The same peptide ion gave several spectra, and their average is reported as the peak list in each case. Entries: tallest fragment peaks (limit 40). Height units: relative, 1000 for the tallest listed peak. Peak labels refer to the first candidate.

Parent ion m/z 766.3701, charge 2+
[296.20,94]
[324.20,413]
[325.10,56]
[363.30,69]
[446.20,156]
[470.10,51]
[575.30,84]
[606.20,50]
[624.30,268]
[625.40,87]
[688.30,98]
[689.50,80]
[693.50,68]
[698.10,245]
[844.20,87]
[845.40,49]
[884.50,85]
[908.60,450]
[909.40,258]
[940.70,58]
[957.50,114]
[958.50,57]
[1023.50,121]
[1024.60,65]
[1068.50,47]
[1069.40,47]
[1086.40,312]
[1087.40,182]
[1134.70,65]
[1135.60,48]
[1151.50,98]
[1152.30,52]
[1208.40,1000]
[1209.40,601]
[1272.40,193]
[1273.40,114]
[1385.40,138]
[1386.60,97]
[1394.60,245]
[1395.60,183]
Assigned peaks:
| m/z | ion |
|---|---|
| 446.20 | y3 |
| 575.30 | y4 |
| 688.30 | y5 |
| 908.60 | y7 |
| 1023.50 | y8 |
| 1151.50 | y9 |
| 1208.40 | y10 |
| 1394.60 | y11 |
| 698.10 | y11++ |
| 324.20 | b2 |
| 624.30 | b5 |
| 844.20 | b7 |
| 957.50 | b8 |
| 1086.40 | b9 |
| 1272.40 | b10 |
| 1385.40 | b11 |
| 693.50 | b11++ |
| 363.30 | b3-H2O |
| 606.20 | b5-H2O |
| 1068.50 | b9-H2O |
| 1069.40 | b9-NH3 |
| 296.20 | a2 |
| 625.40 | b5 iso1 |
| 909.40 | y7 iso1 |
| 958.50 | b8 iso1 |
| 1024.60 | y8 iso1 |
| 1087.40 | b9 iso1 |
| 1152.30 | y9 iso1 |
| 1209.40 | y10 iso1 |
| 1273.40 | b10 iso1 |
| 1386.60 | b11 iso1 |
| 1395.60 | y11 iso1 |
Call: HWGQDGYLEWLK
P(correct): 99%
PTMs: none
Chemical formula: C73H98N18O19
Theoretical neutral mass: 1530.7256 Da
Explained intensity: 93%
Cleavages seen: 10 of 11
Protein's organism: Schizosaccharomyces pombe

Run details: Sample source (organism): Schizosaccharomyces pombe. Ions fragmented via CID. MS2 resolution: low (0.5 m/z tolerance).